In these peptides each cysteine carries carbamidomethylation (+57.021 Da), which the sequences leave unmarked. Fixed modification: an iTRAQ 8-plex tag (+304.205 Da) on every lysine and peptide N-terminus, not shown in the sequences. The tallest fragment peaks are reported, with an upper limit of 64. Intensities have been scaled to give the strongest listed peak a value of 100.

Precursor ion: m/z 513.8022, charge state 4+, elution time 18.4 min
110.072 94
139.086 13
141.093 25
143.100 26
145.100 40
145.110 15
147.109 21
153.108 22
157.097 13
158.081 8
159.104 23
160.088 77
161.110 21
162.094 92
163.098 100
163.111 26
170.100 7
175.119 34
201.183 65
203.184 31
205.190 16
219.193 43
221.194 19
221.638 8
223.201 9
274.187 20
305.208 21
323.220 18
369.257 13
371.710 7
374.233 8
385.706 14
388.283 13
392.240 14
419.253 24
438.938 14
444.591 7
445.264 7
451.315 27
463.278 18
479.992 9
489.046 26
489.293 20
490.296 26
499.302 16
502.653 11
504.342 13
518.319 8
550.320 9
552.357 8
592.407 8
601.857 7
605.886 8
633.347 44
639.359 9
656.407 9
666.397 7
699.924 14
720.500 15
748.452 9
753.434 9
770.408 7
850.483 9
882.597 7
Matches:
1. NVDHKPSNTK (99%)
Mods: only the fixed ones | Calculated monoisotopic mass: 2051.1892 Da | Explained intensity: 20% | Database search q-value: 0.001 | Peptide ends: one end was not made by the enzyme | Order taken from the database: none
Assignments:
110.072 94 H immonium
139.086 13 n/a
141.093 25 n/a
143.100 26 n/a
145.100 40 n/a
145.110 15 n/a
147.109 21 n/a
153.108 22 n/a
157.097 13 n/a
158.081 8 n/a
159.104 23 n/a
160.088 77 n/a
161.110 21 n/a
162.094 92 n/a
163.098 100 n/a
163.111 26 n/a
170.100 7 n/a
175.119 34 n/a
201.183 65 n/a
203.184 31 n/a
205.190 16 n/a
219.193 43 n/a
221.194 19 n/a
221.638 8 n/a
223.201 9 n/a
274.187 20 n/a
305.208 21 intact tag
323.220 18 n/a
369.257 13 n/a
371.710 7 n/a
374.233 8 n/a
385.706 14 b4++
388.283 13 n/a
392.240 14 n/a
419.253 24 b1
438.938 14 n/a
444.591 7 n/a
445.264 7 n/a
451.315 27 y1
463.278 18 n/a
479.992 9 n/a
489.046 26 n/a
489.293 20 n/a
490.296 26 n/a
499.302 16 n/a
502.653 11 n/a
504.342 13 n/a
518.319 8 b2
550.320 9 n/a
552.357 8 y2
592.407 8 n/a
601.857 7 b5++
605.886 8 n/a
633.347 44 b3
639.359 9 n/a
656.407 9 n/a
666.397 7 y3
699.924 14 n/a
720.500 15 n/a
748.452 9 n/a
753.434 9 y4
770.408 7 b4
850.483 9 y5
882.597 7 n/a

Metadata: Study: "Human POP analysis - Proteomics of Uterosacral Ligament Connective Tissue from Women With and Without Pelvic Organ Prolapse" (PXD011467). Species of origin: Homo sapiens. Experimental condition: material: uterosacral ligament connective tissue. The proteins had been digested by trypsin. The instrument in this experiment was Q Exactive.